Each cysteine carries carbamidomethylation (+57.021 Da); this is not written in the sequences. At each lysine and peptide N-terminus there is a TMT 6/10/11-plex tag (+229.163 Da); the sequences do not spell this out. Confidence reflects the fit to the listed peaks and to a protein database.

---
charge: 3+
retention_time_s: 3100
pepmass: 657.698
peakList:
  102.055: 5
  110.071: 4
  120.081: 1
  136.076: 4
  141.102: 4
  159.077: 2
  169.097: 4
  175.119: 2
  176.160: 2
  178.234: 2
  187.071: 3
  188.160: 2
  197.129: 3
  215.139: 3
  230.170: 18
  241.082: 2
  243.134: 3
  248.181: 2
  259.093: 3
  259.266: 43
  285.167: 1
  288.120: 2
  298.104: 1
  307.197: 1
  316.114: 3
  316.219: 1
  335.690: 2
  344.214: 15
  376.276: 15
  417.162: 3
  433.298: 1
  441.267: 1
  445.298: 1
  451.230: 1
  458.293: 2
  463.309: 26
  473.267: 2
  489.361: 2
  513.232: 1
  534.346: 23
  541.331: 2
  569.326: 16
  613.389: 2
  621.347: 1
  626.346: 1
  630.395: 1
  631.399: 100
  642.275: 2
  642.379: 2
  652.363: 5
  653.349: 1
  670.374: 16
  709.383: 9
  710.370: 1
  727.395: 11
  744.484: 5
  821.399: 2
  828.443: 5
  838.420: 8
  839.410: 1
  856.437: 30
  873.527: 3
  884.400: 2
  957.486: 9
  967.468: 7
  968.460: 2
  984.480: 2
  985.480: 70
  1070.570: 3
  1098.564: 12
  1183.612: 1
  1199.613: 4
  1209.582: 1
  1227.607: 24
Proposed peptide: NPQTGEEIEIPASK
Confidence: 99%
Modifications: only the fixed ones
Calculated monoisotopic mass: 1970.0726 Da
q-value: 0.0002
From protein: DNA-binding protein HU 1 (hbs, P08821)
Location: 62-75
Protein's organism: Bacillus subtilis
Observed mass: 1970.072 Da
Order not fixed by the main ion series: none
Identified fragments: 376.276 -> y1; 463.309 -> y2; 534.346 -> y3; 631.399 -> y4; 744.484 -> y5; 873.527 -> y6; 344.214 -> b1; 441.267 -> b2; 569.326 -> b3; 670.374 -> b4; 727.395 -> b5; 856.437 -> b6; 985.480 -> b7; 1098.564 -> b8; 1227.607 -> b9; 445.298 -> y2-H2O; 613.389 -> y4-H2O; 307.197 -> y4-H2O(2+); 652.363 -> b4-H2O; 653.349 -> b4-NH3; 709.383 -> b5-H2O; 710.370 -> b5-NH3; 838.420 -> b6-H2O; 839.410 -> b6-NH3; 967.468 -> b7-H2O; 968.460 -> b7-NH3; 316.219 -> a1; 541.331 -> a3; 642.379 -> a4; 828.443 -> a6; 957.486 -> a7; 1070.570 -> a8; 1199.613 -> a9; 141.102 -> internal-PA-CO; 159.077 -> internal-TG; 169.097 -> internal-PA; 187.071 -> internal-GE; 215.139 -> internal-EI-CO; 241.082 -> internal-EE-H2O; 243.134 -> internal-EI; 259.093 -> internal-EE; 288.120 -> internal-TGE; 298.104 -> internal-GEE-H2O; 316.114 -> internal-GEE; 417.162 -> internal-TGEE; 513.232 -> internal-PQTGE; 642.275 -> internal-PQTGEE; 102.055 -> immonium E; 230.170 -> tag ion

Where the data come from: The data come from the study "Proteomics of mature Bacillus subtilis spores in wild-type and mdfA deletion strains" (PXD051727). The biological source of the sample is Bacillus subtilis PY79. Experimental condition: strain: PY79; material: mature spores; extract: high pH reversed-phase peptide fraction; fraction: 2. The digestion used trypsin. Instrument: Orbitrap Fusion.